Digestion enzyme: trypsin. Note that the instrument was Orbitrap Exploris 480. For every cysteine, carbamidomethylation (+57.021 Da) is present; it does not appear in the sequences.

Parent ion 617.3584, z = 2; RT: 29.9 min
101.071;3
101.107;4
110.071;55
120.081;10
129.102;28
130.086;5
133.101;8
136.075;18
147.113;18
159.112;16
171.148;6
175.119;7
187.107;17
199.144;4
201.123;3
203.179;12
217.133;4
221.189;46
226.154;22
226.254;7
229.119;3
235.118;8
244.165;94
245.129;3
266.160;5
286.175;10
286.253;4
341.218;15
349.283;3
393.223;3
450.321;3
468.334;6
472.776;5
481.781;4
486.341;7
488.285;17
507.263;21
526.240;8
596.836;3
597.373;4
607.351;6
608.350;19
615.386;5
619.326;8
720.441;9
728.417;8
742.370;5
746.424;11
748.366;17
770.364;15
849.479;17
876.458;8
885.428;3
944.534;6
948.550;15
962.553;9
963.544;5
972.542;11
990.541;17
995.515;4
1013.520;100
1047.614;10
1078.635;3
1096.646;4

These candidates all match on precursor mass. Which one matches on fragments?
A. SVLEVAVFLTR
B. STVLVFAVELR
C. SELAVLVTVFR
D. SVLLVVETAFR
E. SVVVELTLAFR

Candidate E, SVVVELTLAFR. For the b and y ions, the match counts are 3 for A, 1 for B, 1 for C, 4 for D and 10 for E.

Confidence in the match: strong
Fragment ions: {"y1": 175.12, "y3": 393.22, "y5": 607.35, "y6": 720.44, "y7": 849.48, "y8": 948.55, "y9": 1047.61, "b2": 187.11, "b3": 286.18, "b7": 728.42, "a2": 159.11, "precursor-H2O++": 608.35, "imm. F": 120.08}